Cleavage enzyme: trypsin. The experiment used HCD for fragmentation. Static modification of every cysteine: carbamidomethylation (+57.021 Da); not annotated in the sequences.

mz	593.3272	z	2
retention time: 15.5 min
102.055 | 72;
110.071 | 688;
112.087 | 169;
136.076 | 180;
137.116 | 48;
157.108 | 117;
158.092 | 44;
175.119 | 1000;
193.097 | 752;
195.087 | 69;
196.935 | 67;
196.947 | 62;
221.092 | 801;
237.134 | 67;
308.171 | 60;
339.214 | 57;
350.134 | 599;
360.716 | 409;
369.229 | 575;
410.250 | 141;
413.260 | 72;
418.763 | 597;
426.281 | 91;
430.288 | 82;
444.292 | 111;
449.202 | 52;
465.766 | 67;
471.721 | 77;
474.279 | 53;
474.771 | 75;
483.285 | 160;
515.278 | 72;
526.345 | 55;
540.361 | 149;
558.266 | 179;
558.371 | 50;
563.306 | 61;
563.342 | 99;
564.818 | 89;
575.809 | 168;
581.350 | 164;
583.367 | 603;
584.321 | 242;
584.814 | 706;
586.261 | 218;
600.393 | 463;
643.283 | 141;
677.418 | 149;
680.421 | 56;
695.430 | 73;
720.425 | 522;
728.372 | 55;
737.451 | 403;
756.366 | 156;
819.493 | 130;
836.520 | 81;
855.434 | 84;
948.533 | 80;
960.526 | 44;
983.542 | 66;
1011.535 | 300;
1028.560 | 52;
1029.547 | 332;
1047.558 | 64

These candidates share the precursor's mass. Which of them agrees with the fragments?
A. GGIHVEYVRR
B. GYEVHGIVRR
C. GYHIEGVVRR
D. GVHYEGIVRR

B.

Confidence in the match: very strong
Assignments: 102.055 E immonium, 110.071 H immonium, 112.087 R-NH3 immonium, 136.076 Y immonium, 157.108 y1-H2O, 158.092 y1-NH3, 175.119 y1, 193.097 a2, 195.087 int. HG, 221.092 b2, 237.134 int. VH, 308.171 int. HGI, 350.134 b3, 360.716 y6-NH3^2, 369.229 y6^2, 410.250 y7-NH3^2, 413.260 y3-NH3, 418.763 y7^2, 426.281 int. GIVR, 430.288 y3, 449.202 b4, 474.279 y8-H2O^2, 474.771 y8-NH3^2, 483.285 y8^2, 526.345 y4-NH3, 558.266 a5, 564.818 y9^2, 583.367 y5-NH3, 584.321 p-H2O^2, 584.814 p-NH3^2, 586.261 b5, 600.393 y5, 643.283 b6, 720.425 y6-NH3, 728.372 a7, 737.451 y6, 756.366 b7, 819.493 y7-NH3, 836.520 y7, 855.434 b8, 948.533 y8-NH3, 983.542 a9, 1011.535 b9